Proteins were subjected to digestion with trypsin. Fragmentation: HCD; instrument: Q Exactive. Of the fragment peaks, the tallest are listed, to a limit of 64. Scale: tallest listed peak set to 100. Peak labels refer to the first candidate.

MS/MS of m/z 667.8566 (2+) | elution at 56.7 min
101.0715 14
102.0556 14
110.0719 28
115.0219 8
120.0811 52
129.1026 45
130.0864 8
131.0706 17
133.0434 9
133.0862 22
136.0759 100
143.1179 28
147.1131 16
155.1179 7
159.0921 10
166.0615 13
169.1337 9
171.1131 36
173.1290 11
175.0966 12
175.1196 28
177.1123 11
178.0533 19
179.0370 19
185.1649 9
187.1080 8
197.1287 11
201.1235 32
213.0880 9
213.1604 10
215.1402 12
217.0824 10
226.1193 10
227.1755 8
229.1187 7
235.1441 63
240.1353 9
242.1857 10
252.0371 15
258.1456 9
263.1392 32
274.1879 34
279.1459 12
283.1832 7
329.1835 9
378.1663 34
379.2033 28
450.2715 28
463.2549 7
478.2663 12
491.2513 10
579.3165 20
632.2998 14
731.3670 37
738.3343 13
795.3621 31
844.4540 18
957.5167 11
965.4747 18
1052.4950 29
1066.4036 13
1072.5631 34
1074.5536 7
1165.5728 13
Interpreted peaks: 136.0759 imm Y, 235.1441 a2, 731.3670 y6, 1072.5631 y9, 274.1879 y2, 378.1663 b3, 263.1392 b2, 175.1196 y1, 844.4540 y7, 632.2998 y5, 102.0556 imm E, 491.2513 b4, 463.2549 a4
Proposed sequence: YVDLIVNEDVR [99%]
Modifications: none
Mass error: +8.1 ppm
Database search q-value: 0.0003
Precursor neutral mass: 1333.699 Da